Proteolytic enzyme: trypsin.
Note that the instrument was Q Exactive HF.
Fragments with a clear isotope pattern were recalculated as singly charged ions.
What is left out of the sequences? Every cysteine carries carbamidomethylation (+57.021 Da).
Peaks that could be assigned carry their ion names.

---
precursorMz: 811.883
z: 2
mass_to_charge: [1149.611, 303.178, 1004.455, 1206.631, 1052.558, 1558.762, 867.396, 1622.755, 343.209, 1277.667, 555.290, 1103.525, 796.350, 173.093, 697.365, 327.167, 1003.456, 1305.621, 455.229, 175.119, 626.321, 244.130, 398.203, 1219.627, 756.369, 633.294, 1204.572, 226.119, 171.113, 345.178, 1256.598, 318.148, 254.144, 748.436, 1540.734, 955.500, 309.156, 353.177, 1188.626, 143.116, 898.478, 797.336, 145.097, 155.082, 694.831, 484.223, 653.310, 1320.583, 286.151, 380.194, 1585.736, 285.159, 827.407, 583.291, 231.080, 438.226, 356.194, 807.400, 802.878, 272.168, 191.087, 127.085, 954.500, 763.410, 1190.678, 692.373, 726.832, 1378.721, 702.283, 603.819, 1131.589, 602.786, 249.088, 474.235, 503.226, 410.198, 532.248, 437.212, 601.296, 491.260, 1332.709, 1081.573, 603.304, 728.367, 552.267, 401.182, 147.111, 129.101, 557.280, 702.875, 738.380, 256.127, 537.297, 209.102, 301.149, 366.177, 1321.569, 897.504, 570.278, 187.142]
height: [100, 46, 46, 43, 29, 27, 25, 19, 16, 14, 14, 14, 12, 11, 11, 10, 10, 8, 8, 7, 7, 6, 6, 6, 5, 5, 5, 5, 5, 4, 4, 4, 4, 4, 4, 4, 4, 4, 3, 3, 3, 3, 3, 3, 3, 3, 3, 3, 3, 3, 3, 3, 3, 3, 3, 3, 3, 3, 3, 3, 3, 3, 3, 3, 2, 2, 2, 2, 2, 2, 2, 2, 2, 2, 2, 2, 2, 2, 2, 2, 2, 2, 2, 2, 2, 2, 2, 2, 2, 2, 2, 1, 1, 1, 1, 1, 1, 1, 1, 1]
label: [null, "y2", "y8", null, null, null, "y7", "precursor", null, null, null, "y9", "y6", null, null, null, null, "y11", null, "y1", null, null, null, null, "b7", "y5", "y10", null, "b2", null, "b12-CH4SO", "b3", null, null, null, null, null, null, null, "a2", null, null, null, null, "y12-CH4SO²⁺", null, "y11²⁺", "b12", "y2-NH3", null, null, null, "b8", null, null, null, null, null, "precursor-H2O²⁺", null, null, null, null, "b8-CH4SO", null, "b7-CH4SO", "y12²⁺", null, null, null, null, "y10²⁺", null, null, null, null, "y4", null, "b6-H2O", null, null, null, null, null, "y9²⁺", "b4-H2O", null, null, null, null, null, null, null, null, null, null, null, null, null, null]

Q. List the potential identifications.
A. GLM[+15.9949]TTVHAYTNDQR [0.99]

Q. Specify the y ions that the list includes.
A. y1, y2, y4, y5, y6, y7, y8, y9, y10, y11 and y12.

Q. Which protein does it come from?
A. Glyceraldehyde-3-phosphate dehydrogenase 2 (gap2, A0ABY3Z951), residues 174 to 187.

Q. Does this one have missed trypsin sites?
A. Count: 0.